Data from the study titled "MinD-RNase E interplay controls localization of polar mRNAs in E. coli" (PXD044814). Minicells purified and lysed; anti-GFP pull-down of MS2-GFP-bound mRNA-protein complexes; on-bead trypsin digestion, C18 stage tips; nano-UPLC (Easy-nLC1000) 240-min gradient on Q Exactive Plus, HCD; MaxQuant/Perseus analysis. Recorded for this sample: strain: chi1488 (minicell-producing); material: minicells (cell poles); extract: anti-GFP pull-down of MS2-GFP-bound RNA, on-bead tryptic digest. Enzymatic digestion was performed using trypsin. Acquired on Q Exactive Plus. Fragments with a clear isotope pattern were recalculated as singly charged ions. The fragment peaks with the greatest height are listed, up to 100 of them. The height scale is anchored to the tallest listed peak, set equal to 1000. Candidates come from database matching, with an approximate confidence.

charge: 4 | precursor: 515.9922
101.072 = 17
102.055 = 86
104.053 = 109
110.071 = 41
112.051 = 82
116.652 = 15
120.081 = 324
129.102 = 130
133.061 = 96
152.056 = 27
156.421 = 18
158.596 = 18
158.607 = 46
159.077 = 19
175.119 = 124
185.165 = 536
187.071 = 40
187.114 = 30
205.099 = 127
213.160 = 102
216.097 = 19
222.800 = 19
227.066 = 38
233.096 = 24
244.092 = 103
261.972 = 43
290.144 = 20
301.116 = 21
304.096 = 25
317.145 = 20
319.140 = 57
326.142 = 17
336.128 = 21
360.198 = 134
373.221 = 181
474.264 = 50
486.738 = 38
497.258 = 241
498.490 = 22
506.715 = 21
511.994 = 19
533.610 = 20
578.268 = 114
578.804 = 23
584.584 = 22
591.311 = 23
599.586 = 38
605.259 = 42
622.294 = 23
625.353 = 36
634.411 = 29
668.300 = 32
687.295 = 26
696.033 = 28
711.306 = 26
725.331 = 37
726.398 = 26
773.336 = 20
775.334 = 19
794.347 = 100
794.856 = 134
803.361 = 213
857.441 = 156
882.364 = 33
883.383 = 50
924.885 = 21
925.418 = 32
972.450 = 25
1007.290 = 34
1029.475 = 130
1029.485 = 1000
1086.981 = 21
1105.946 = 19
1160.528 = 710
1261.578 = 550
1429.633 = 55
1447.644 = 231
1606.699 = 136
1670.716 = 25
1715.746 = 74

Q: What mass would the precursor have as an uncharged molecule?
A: The neutral mass is 2059.940 Da, from (m/z − 1.00728) × 4.

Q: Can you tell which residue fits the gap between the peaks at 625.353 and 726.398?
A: Observed 101.045, residue mass 101.048, matched to threonine (T).

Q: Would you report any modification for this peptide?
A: No modification to report.

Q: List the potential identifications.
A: VIDQGTGETMGDMTKHGQR
Confidence: 99%

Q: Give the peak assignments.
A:
- 1029.485: y9
- 1160.528: y10
- 1261.578: y11
- 185.165: a2
- 497.258: y4
- 1447.644: y13
- 803.361: y15 2+
- 857.441: y7
- 360.198: y3
- 205.099: internal TM-CO
- 175.119: y1
- 104.053: imm(M)
- 244.092: internal DQ
- 213.160: b2
- 794.347: y15-H2O 2+
- 102.055: imm(E)
- 1715.746: y16-H2O
- 1429.633: y13-H2O
- 110.071: imm(H)
- 187.071: internal GE
- 486.738: y8 2+
- 625.353: y5
- 726.398: y6
- 687.295: y12-NH3 2+
- 304.096: internal MGD
- 233.096: internal TM
- 301.116: internal DQG
- 216.097: internal GTG
- 159.077: internal GT
- 101.072: imm(Q)